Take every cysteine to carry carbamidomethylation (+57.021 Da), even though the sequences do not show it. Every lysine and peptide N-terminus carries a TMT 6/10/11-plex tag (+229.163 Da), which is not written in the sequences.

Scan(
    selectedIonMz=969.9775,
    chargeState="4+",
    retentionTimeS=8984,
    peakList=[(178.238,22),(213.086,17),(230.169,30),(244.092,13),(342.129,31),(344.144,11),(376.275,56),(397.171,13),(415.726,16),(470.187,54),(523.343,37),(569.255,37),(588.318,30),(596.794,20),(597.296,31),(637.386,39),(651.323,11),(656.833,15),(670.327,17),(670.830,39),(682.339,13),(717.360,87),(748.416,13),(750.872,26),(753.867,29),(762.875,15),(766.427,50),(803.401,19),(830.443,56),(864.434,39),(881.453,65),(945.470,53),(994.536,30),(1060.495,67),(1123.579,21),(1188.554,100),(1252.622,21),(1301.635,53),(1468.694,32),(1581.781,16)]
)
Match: AGTEELDDQIQANLPDEQVLSEEEIDENFK - near certain
Molecular formula: C160[13C]8H264N38[15N]2O64 | Calculated monoisotopic mass: 3875.8842 Da | Mass error: -0.9 ppm | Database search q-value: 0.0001 | Protein: Calpain-1 catalytic subunit (IARS1, A0ABI7ZY33) | Observed mass: 3875.881 Da | Stretches of unproven order: A1-E4, Q11-V19, S21-E22
Assignments: 213.086: internal PD, 230.169: tag ion, 244.092: internal DQ, 342.129: internal PDE, 344.144: internal LDD, 376.275: y1, 470.187: internal PDEQ, 523.343: y2, 569.255: internal PDEQV, 588.318: b4, 637.386: y3, 682.339: internal PDEQVL, 717.360: b5, 748.416: y4-H2O, 766.427: y4, 830.443: b6, 864.434: y5-NH3, 881.453: y5, 945.470: b7, 994.536: y6, 1060.495: b8, 1123.579: y7, 1188.554: b9, 1252.622: y8, 1301.635: b10, 1468.694: y10, 1581.781: y11

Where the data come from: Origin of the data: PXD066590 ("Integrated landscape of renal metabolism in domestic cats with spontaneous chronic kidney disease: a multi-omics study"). Biological source: Felis catus. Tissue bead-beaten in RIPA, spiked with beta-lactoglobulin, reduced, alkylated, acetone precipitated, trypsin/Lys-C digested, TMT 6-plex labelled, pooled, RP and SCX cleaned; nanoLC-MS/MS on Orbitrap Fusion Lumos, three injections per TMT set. Recorded for this sample: material: kidney cortex. The digesting enzyme was trypsin. The measurements were made on Orbitrap Fusion Lumos.